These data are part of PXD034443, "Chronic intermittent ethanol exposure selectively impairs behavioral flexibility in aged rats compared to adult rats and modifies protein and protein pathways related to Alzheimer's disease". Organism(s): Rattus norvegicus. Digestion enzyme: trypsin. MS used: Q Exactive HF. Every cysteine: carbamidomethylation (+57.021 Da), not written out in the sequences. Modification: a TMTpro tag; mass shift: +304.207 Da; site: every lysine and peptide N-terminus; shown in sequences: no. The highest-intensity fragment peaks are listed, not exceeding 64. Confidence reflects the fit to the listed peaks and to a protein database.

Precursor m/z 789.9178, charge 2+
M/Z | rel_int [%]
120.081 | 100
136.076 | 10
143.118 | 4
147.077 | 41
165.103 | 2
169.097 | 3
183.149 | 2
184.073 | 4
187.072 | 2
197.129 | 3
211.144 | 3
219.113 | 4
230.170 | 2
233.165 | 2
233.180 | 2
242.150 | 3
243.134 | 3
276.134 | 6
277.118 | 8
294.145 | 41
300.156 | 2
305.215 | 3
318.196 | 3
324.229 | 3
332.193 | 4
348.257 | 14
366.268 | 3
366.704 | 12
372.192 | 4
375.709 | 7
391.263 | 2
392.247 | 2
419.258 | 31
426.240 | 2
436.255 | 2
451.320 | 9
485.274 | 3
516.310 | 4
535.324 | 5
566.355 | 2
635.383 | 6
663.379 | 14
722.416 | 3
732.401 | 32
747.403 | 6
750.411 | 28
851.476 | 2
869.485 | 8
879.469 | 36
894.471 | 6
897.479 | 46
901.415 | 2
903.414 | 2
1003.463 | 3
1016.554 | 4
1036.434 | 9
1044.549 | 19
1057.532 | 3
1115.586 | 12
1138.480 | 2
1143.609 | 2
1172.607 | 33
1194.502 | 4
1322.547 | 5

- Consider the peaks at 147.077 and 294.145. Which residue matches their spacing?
  The gap equals 147.068 and corresponds to phenylalanine (F), which has a residue mass of 147.068.

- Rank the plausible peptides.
  NPFSFFAGIFQ
How sure: 99%
Not ruled out: -

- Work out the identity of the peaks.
  m/z 120.081: Imm-F
m/z 147.077: y1
m/z 219.113: FA internal
m/z 242.150: AGI internal
m/z 276.134: y2-H2O
m/z 277.118: y2-NH3
m/z 294.145: y2
m/z 305.215: cleaved tag
m/z 391.263: a1
m/z 419.258: b1
m/z 516.310: b2
m/z 635.383: a3
m/z 663.379: b3
m/z 722.416: a4
m/z 732.401: b4-H2O
m/z 750.411: b4
m/z 869.485: a5
m/z 879.469: b5-H2O
m/z 897.479: b5
m/z 1016.554: a6
m/z 1044.549: b6
m/z 1115.586: b7
m/z 1172.607: b8

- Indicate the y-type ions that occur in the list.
  y1 and y2.